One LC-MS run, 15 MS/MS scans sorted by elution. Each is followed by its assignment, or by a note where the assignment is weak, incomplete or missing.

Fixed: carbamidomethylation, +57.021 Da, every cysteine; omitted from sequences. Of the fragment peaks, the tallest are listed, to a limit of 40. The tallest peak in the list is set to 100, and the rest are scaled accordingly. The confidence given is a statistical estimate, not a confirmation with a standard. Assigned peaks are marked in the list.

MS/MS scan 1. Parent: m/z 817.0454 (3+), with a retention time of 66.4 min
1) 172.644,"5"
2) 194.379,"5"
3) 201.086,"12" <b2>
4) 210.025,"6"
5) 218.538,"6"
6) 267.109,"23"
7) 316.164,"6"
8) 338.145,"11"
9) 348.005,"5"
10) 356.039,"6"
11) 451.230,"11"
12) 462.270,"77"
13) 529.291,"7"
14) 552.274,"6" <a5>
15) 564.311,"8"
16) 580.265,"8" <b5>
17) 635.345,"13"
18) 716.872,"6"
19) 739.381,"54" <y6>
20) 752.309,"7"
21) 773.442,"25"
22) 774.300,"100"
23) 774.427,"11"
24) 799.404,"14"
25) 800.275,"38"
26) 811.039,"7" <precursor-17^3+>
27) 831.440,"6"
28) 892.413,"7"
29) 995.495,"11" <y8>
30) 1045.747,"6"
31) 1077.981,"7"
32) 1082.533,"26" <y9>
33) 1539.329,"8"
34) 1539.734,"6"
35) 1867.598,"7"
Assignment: AELEHWNYWHSQQPNPQQR isolated at M+1
Estimated confidence: good, 85%
Lower-ranked matches: nothing close
Calculated mass: 2447.1155 Da; Intensity explained: 22%

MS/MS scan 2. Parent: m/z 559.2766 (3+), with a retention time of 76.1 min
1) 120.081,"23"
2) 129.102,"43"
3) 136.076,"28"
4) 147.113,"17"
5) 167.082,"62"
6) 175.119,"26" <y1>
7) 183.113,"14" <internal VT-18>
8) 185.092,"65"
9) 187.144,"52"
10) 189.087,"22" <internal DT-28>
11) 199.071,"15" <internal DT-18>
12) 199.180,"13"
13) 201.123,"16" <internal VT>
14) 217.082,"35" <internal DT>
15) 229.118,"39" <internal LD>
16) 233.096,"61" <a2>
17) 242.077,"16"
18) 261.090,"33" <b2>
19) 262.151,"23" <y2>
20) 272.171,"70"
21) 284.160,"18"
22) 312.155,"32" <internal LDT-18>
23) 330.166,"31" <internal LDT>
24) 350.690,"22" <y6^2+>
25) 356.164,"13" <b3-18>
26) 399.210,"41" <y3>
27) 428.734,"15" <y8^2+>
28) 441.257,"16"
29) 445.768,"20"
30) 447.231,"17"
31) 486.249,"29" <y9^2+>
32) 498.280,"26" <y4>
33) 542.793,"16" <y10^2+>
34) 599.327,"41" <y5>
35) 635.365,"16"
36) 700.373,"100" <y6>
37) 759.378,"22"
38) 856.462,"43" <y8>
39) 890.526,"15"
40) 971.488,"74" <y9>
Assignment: EMLDTIDGVTTVHSR isolated at M+2
Estimated confidence: firm, 99%
Lower-ranked matches: nothing close
Calculated mass: 1672.8090 Da; Intensity explained: 60%

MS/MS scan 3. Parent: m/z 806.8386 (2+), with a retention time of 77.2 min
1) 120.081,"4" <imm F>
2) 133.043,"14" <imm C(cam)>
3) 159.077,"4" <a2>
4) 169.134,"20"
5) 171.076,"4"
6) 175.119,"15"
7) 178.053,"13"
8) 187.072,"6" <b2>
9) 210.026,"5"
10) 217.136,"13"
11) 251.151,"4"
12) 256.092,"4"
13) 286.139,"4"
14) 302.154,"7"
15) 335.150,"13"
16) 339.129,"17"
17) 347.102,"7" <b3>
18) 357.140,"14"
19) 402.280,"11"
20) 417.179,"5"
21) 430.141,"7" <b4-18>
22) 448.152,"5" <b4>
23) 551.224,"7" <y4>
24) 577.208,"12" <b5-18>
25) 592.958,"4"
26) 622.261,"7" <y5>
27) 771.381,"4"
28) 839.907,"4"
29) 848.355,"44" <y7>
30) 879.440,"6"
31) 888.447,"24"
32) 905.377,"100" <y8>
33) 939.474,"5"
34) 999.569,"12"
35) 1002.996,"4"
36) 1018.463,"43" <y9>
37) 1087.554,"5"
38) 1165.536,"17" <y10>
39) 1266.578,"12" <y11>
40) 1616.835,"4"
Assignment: DACTFLGPEAS[Formyl]ECK
Estimated confidence: good, 90%
Lower-ranked matches: nothing close
Calculated mass: 1611.6545 Da; Precursor error: +5.0 ppm; Intensity explained: 56%

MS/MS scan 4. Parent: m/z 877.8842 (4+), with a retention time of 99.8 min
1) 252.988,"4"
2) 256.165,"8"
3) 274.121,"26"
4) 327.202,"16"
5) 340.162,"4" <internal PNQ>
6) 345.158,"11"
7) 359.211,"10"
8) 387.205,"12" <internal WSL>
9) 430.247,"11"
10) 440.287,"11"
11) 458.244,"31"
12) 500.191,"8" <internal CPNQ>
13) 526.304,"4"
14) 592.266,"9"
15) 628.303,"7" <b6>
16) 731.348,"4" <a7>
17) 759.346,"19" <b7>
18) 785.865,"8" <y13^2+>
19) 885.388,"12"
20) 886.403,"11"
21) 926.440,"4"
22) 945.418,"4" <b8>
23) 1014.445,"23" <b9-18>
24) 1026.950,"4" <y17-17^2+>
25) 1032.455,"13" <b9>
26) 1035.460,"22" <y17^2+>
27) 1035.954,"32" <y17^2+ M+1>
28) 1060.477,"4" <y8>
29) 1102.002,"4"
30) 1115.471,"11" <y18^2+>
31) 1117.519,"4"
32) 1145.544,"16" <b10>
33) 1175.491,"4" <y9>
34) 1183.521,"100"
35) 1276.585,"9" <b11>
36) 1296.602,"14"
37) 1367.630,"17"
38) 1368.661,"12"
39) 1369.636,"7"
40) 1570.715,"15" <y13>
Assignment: RVEADGMWSLMCPNQCPGLQDCYGEKFEK isolated at M+3
Estimated confidence: good, 90%
Lower-ranked matches: nothing close
Calculated mass: 3504.5029 Da; Intensity explained: 40%

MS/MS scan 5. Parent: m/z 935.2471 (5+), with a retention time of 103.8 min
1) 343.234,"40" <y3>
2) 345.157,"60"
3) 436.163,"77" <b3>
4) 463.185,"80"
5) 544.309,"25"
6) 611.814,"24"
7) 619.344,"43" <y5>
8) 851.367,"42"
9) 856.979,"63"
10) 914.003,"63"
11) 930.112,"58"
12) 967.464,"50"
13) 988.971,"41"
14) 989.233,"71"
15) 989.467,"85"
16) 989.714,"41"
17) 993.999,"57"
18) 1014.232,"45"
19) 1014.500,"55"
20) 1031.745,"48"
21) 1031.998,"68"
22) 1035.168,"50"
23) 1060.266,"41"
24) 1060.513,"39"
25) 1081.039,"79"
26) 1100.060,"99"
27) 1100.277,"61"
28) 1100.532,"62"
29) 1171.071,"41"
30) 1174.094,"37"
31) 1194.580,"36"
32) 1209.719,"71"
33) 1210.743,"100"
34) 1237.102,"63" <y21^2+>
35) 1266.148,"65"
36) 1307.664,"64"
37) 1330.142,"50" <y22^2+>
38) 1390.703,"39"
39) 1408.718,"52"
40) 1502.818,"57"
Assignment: FQCIAVSGPTHDQQPAFQWSTSEWEKPLGHPDKFDFEPVK isolated at M+1
Estimated confidence: tentative, 55%
Lower-ranked matches: nothing close

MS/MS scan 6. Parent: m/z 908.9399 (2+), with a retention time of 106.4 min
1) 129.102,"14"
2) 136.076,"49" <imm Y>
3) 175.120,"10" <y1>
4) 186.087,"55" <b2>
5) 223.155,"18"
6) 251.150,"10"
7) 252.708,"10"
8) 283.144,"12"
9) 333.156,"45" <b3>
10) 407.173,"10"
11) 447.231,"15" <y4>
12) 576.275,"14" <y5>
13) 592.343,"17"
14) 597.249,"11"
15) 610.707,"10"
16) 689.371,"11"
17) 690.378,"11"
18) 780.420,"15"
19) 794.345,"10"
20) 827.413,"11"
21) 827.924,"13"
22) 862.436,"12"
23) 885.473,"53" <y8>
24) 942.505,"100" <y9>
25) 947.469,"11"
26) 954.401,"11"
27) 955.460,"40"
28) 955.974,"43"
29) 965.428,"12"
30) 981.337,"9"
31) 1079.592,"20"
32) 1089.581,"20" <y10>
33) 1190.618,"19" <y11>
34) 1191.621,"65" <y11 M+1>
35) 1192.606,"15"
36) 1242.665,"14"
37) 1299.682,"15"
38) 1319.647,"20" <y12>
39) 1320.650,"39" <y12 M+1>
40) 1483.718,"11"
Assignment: ANFYETFGPVIESNAR isolated at M+2
Estimated confidence: firm, 99%
Lower-ranked matches: nothing close
Calculated mass: 1813.8635 Da; Intensity explained: 56%

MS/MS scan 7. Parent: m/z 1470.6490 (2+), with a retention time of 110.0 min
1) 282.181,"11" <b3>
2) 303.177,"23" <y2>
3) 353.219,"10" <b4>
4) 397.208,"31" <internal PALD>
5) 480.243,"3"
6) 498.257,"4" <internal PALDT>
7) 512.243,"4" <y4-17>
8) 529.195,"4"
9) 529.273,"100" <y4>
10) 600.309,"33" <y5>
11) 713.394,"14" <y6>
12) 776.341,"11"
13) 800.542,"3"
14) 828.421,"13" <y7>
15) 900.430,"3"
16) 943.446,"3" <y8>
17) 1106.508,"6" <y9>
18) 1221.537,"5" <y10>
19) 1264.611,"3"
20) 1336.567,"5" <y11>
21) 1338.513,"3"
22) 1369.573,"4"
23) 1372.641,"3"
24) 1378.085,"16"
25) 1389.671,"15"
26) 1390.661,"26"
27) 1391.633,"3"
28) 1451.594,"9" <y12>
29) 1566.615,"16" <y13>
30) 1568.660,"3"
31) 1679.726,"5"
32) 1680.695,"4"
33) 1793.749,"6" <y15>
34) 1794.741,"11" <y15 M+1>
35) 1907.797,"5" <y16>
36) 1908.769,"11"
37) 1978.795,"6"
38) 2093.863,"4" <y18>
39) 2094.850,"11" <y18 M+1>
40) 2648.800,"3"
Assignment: AIPALDTYDANNLDDDDYDDLAPEQR isolated at M+2
Estimated confidence: good, 90%
Lower-ranked matches: AIPALDTYDAN[Deamidated]NLDDDDYDDLAPEQR isolated at M+1 [speculative, 5%]
The 1 Da shift has two readings: isotope or deamidation.
Calculated mass: 2937.2788 Da; Intensity explained: 71%

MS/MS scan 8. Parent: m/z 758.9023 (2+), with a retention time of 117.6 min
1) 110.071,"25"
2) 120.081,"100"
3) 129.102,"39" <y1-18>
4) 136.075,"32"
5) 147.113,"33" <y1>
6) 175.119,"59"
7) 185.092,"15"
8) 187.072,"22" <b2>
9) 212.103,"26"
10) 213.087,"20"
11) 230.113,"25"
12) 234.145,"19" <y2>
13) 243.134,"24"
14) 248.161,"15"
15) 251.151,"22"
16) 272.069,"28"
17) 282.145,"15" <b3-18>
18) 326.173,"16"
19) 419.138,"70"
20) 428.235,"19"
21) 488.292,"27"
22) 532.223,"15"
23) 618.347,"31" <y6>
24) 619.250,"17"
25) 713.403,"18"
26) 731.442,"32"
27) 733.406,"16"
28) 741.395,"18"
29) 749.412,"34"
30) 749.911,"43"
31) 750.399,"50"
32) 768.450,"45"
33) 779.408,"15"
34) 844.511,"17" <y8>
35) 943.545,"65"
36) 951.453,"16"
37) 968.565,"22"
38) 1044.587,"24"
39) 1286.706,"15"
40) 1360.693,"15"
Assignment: EGLEDQLLADVVSK isolated at M+1
Estimated confidence: good, 90%
Lower-ranked matches: nothing close
Calculated mass: 1514.7828 Da; Intensity explained: 15%

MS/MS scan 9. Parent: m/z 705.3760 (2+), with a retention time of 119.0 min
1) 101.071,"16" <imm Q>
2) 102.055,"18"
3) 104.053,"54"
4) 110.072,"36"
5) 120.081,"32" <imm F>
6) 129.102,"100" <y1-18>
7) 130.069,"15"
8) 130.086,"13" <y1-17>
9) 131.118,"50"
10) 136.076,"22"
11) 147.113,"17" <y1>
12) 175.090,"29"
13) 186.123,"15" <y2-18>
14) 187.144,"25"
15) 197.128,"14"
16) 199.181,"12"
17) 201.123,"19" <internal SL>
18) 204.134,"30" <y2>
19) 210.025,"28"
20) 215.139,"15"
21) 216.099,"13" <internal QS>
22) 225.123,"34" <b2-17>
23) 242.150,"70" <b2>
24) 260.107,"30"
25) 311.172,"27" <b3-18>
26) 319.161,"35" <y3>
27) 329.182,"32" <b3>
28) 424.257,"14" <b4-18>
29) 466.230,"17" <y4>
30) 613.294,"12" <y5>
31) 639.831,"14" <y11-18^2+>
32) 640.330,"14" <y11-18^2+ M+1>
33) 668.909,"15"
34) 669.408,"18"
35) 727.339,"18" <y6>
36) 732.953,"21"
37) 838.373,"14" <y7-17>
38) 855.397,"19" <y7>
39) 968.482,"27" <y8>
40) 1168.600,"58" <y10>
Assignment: IQSLLQNFFN[Deamidated]GK
Estimated confidence: firm, 99%
Lower-ranked matches: nothing close
Calculated mass: 1408.7351 Da; Precursor error: +1.7 ppm; Intensity explained: 62%

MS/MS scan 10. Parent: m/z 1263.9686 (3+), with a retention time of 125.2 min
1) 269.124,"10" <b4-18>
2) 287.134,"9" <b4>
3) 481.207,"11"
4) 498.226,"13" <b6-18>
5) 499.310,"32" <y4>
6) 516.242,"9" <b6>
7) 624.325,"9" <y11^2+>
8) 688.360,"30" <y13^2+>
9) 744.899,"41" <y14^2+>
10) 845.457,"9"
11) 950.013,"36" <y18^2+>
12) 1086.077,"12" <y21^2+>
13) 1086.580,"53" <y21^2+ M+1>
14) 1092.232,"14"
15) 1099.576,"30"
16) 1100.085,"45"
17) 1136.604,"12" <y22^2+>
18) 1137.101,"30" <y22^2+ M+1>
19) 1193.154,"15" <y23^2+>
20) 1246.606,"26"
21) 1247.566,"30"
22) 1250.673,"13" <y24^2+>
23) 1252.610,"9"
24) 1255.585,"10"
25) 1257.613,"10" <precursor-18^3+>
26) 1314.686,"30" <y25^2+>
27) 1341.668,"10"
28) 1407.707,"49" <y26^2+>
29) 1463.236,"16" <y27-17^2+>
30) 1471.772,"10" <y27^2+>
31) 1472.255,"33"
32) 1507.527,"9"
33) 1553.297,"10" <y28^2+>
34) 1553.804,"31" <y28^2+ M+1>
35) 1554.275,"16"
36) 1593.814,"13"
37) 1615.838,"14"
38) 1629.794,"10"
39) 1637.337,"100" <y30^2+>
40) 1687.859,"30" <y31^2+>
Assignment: AGSAQTPAYQWQDITGNTPLTVIGANASFTIDRPAR isolated at M+1
Estimated confidence: good, 90%
Lower-ranked matches: nothing close
Calculated mass: 3787.8918 Da; Intensity explained: 68%

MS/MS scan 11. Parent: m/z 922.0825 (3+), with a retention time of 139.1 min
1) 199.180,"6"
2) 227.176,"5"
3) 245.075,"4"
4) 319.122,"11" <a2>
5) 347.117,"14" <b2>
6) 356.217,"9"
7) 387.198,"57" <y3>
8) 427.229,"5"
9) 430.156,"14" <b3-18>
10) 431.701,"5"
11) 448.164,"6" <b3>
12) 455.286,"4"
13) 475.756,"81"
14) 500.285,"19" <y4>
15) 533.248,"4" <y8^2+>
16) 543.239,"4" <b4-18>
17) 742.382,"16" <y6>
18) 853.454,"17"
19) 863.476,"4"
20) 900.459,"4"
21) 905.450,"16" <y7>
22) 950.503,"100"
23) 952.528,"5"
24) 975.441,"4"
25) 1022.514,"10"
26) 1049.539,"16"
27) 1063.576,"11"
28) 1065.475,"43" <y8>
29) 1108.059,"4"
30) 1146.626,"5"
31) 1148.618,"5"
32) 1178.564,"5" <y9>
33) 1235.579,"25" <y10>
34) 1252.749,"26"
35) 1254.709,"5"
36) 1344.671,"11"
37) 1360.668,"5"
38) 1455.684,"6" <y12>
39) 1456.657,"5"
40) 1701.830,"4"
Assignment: CWTLFGPMVTDGYGICYNQLPDR isolated at M+1
Estimated confidence: good, 90%
Lower-ranked matches: nothing close
Calculated mass: 2762.2291 Da; Intensity explained: 40%

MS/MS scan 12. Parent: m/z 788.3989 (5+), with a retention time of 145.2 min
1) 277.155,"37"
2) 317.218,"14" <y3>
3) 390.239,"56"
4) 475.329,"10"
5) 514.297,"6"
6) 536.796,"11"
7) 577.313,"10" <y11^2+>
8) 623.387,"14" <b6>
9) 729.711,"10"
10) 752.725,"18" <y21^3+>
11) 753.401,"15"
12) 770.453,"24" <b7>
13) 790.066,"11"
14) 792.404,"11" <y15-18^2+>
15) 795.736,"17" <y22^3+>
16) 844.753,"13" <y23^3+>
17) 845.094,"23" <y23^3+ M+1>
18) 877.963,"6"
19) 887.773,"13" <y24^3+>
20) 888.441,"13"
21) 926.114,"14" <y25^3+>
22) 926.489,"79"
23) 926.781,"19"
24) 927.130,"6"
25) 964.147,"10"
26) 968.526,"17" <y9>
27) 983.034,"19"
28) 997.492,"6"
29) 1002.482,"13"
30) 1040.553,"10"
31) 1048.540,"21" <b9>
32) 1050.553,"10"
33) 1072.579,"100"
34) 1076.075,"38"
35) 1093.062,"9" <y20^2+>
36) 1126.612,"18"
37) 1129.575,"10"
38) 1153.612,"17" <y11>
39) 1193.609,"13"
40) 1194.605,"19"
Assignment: KQPVGLFYDLDEFEANVDRVTEAFGQGCLHAIAVK isolated at M+1
Estimated confidence: good, 90%
Lower-ranked matches: nothing close
Calculated mass: 3935.9516 Da; Intensity explained: 30%

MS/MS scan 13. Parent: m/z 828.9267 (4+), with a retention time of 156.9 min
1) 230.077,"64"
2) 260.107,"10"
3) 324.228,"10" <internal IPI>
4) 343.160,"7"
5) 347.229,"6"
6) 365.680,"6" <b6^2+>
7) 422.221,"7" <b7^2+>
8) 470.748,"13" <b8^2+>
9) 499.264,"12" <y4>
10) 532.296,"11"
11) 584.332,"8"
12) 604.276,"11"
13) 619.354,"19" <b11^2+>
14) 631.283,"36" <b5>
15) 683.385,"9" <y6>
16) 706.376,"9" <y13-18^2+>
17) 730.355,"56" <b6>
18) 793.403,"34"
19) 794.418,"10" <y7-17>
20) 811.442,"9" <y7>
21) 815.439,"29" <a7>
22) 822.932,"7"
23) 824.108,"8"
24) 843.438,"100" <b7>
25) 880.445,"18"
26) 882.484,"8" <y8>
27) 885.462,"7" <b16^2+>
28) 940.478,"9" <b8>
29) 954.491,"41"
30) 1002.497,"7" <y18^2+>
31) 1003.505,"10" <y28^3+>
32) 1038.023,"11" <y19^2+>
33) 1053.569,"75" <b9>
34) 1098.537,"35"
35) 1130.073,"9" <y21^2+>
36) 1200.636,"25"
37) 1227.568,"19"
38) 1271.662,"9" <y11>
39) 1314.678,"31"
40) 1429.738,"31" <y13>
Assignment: RFPDDVIPIIAANMDTIGTFELAQALSQHK isolated at M+1
Estimated confidence: fair, 70%
Lower-ranked matches: RFPDDVIPIIAAN[Deamidated]MDTIGTFELAQALSQHK [speculative, 15%]
The 1 Da shift has two readings: isotope or deamidation.

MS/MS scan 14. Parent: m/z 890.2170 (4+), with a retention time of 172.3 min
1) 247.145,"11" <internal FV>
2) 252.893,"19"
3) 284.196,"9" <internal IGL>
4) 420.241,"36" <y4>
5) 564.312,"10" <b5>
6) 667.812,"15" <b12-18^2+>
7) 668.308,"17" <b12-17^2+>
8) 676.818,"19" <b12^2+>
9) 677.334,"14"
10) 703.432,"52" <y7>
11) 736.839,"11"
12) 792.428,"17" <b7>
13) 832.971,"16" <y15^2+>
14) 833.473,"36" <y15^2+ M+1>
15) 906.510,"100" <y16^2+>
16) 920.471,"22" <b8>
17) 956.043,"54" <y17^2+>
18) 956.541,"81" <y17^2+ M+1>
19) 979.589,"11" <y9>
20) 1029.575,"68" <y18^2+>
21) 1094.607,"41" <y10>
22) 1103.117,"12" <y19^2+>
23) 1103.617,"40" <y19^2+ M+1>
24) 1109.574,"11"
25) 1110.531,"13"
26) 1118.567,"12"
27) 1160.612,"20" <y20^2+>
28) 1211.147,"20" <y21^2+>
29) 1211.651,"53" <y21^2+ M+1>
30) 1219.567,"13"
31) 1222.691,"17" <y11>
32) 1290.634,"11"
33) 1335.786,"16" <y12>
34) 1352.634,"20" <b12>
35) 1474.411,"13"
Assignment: IEALHVEQSETDFFVFSELLKDYIGLISSVK isolated at M+1
Estimated confidence: firm, 99%
Lower-ranked matches: nothing close
Calculated mass: 3555.8389 Da; Intensity explained: 87%

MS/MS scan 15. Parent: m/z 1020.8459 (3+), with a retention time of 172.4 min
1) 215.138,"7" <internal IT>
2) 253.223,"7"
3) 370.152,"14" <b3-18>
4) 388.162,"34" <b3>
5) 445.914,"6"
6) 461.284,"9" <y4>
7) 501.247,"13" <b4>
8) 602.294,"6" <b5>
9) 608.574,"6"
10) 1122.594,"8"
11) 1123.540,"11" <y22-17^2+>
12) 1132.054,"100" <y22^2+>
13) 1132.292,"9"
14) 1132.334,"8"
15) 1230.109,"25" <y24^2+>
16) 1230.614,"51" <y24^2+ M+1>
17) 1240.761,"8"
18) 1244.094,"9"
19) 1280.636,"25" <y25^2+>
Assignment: [Carbamyl]-ASWITPVPGGVGPMTVAMLMMNTVDSAKR
Estimated confidence: speculative, 35%
Lower-ranked matches: nothing close

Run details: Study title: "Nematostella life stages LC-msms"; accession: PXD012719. The sample under study is from Nematostella vectensis. The proteins had been digested by trypsin. MS instrument: Q Exactive | fragmentation: HCD.